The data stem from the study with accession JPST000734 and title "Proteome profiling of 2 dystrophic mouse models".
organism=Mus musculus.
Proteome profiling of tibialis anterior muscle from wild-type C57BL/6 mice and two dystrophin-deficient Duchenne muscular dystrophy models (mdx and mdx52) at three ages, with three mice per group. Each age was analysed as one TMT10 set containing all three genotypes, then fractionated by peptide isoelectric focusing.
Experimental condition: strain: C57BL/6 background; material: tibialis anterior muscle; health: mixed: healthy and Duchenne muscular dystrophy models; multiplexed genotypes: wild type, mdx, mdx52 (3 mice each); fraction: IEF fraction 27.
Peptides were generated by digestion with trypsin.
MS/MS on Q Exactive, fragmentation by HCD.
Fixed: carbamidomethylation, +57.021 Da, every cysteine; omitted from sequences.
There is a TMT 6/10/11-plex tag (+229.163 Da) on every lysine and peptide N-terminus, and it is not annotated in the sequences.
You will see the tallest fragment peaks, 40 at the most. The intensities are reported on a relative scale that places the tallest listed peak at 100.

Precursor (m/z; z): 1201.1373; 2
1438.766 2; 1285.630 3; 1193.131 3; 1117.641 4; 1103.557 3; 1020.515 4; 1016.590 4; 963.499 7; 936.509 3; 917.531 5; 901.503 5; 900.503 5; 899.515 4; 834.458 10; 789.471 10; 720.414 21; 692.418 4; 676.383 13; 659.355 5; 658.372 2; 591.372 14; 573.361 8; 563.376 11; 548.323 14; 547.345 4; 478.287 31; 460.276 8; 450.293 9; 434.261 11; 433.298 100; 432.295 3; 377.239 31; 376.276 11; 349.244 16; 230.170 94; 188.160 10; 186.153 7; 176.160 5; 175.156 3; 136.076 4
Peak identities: 136.076 is immonium Y; 230.170 is intact tag; 349.244 is a1; 376.276 is y1; 377.239 is b1; 433.298 is y2; 450.293 is a2; 460.276 is b2-H2O; 478.287 is b2; 548.323 is y3; 563.376 is a3; 573.361 is b3-H2O; 591.372 is b3; 658.372 is y4-H2O; 659.355 is y4-NH3; 676.383 is y4; 692.418 is a4; 720.414 is b4; 789.471 is y5; 834.458 is b5; 899.515 is y6-H2O; 900.503 is y6-NH3; 901.503 is y6-NH3 iso1; 917.531 is y6; 963.499 is b6; 1016.590 is y7; 1020.515 is b7; 1103.557 is b8-H2O; 1117.641 is y8; 1438.766 is y11
Peptide: FTIENEGTYTVQIQDGK
Chance of being right: 99%
PTMs: only the fixed ones
Monoisotopic mass: 2400.2579 Da
Error: +0.9 ppm
Taxon: Mus musculus
Measured neutral mass: 2400.260 Da
Residues the ladder does not order: T8-Y9